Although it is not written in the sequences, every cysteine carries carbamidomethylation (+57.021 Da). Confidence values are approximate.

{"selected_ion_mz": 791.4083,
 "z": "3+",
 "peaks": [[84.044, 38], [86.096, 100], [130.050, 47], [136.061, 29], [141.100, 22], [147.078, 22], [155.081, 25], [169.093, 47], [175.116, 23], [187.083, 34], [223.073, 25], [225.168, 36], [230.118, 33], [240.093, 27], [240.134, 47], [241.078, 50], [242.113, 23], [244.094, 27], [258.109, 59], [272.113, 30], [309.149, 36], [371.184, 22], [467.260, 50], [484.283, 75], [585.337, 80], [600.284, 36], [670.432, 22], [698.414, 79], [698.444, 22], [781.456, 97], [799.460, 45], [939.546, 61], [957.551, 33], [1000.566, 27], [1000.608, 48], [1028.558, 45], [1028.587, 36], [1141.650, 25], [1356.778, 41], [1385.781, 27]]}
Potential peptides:
  RIVDTLTASALNEPAAMSAALEQ (90%)
Calculated monoisotopic mass: 2371.2053 Da
Precursor mass error: -0.9 ppm
Intensity explained: 52%
Backbone bonds with an ion: 8 of 22
Precursor neutral mass: 2371.203 Da
Order taken from the database: R1-D4, A8-S9, N12-E22
Explained peaks:
y1	147.078
b4	484.283
b5	585.337
b6	698.414
b7	799.460
b9	957.551
b10	1028.587
b11	1141.650
y1-17	130.050
y2-18	258.109
b4-17	467.260
b7-18	781.456
int PAA	240.134
int NE	244.094
immonium E-18	84.044
immonium L/I	86.096

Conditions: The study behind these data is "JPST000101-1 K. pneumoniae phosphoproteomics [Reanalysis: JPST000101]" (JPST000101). Sample organism: Klebsiella pneumoniae. Sample details: extract: phosphopeptide enrichment. Proteins were cut into peptides with trypsin. Instrument | TripleTOF 5600.